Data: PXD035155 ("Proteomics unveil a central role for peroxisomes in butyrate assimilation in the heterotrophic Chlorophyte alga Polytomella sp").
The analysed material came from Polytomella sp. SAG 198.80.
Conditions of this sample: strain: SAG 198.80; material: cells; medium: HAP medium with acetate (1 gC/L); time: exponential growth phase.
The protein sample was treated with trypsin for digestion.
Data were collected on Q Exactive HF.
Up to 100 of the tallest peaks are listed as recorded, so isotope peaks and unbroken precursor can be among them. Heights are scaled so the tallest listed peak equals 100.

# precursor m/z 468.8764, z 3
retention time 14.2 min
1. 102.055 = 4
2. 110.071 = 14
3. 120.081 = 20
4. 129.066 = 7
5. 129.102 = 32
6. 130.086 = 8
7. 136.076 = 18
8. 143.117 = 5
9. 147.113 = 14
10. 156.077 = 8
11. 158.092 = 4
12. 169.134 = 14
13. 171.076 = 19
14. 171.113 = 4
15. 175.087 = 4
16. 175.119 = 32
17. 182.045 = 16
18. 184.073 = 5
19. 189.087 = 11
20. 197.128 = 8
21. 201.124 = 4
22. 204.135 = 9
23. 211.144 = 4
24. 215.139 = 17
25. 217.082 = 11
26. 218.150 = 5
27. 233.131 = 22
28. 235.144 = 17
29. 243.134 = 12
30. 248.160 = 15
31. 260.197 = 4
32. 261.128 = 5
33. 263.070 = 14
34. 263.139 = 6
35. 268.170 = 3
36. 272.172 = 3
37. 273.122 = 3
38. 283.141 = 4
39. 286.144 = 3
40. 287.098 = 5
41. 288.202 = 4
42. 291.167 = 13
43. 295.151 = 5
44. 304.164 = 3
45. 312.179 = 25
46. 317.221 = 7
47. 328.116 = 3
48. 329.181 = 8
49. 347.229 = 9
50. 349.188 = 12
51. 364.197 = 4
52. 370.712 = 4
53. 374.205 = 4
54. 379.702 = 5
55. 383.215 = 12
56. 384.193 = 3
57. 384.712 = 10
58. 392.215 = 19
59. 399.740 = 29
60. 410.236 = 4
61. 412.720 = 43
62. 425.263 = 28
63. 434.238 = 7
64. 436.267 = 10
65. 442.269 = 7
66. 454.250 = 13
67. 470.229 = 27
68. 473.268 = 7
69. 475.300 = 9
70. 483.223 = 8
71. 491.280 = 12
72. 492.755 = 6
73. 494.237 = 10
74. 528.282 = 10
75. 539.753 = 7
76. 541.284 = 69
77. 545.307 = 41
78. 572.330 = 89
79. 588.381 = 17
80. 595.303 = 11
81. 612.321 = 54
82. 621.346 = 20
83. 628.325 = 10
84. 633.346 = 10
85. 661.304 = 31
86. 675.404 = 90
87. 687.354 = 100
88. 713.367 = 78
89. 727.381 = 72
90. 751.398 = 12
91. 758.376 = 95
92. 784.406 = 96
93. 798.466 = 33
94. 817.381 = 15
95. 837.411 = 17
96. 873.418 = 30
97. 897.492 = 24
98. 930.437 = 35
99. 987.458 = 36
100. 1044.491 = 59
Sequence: TDGSGGGDADFLHR
ID confidence: 0.99
Runners-up: n/a
Precursor error: +0.6 ppm
Matched intensity: 27%
Backbone bonds with an ion: 11 of 13
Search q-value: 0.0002
Neutral mass: 1403.607 Da
Fragment assignments: y1 175.119, y2 312.179, y3 425.263, y4 572.330, y5 687.354, y6^2+ 379.702, y7 873.418, y8 930.437, y9 987.458, y9^2+ 494.237, y10 1044.491, b2 217.082, y1-17 158.092, y2-17 295.151, a2 189.087, int(GGGD) 287.098, imm. H 110.071, imm. F 120.081